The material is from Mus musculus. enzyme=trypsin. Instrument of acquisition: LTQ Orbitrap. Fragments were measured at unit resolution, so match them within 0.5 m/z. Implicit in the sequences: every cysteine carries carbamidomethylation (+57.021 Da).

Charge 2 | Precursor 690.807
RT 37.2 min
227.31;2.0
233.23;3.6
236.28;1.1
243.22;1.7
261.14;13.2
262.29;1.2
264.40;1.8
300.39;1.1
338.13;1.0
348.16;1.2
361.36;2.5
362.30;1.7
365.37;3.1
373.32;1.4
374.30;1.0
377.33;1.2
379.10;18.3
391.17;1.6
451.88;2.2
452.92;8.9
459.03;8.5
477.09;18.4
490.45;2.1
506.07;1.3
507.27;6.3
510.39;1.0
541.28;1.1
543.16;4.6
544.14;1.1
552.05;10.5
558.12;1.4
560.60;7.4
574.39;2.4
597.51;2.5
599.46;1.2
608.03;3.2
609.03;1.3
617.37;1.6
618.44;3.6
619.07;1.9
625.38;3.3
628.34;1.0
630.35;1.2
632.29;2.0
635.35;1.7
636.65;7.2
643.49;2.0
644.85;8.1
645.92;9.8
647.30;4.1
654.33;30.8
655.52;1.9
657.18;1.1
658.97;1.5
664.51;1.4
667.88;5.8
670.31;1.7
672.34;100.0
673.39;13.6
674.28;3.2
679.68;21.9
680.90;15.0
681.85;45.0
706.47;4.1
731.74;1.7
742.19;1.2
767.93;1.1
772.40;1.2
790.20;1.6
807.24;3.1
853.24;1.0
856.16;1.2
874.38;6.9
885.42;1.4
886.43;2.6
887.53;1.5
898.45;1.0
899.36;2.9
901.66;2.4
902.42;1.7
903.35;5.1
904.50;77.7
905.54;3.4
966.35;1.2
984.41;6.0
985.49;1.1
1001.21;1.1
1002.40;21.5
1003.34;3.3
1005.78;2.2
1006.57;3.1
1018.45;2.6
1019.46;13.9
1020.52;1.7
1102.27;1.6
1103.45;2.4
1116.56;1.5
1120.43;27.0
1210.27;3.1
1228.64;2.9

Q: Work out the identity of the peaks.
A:
233.23,a2
261.14,b2
379.10,y3
452.92,y8^2
459.03,b4-18
477.09,b4
507.27,y4
574.39,b5
618.44,y5-17
625.38,y11^2
681.85,precursor-18^2
807.24,y7
874.38,b8
886.43,y8-18
887.53,y8-18+i
904.50,y8
905.54,y8+i
984.41,b9-18
985.49,b9-18+i
1002.40,b9
1003.34,b9+i
1019.46,y9
1020.52,y9+i
1103.45,y10-17
1120.43,y10
1228.64,b11

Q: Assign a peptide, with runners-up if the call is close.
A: METDPDGQQPEK(+6.02), probability 0.99

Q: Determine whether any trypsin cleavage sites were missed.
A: Zero missed sites.

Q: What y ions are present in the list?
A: y3, y4, y7, y8, y9, y10 and y11.